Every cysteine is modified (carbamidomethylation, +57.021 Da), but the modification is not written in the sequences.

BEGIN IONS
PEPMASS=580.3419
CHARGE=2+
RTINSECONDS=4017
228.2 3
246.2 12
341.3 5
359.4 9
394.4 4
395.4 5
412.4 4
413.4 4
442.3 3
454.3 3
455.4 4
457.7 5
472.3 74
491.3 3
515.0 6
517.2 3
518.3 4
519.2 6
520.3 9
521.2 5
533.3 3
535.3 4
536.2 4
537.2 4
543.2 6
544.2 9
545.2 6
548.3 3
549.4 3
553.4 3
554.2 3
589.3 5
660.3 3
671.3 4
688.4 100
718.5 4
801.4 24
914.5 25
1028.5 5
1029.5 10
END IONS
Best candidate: LAEQFVLLNL
Posterior probability: 0.99
Mods: none | Calculated monoisotopic mass: 1158.6649 Da | Mass error: +3.8 ppm | Matched intensity: 70% | Bonds covered: 5 of 9 | Termini: one end was not made by the enzyme | Order not shown by the fragments: L1-Q4, N9-L10
Fragment annotation: [(246.2, "y2"), (359.4, "y3"), (472.3, "y4"), (718.5, "y6"), (442.3, "b4"), (589.3, "b5"), (688.4, "b6"), (801.4, "b7"), (914.5, "b8"), (228.2, "y2-18"), (341.3, "y3-18"), (454.3, "y4-18"), (455.4, "y4-17"), (553.4, "y5-18"), (671.3, "b6-17"), (660.3, "a6")]

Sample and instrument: Biological source: Homo sapiens. Recorded for this sample: strain: T47D; material: cell lysate pull-down eluate; medium: DMEM high glucose with 10% fetal bovine serum. Proteins were subjected to digestion with trypsin. Instrument = LTQ Orbitrap Velos; fragmentation = CID. MS2 resolution: low (0.5 m/z tolerance).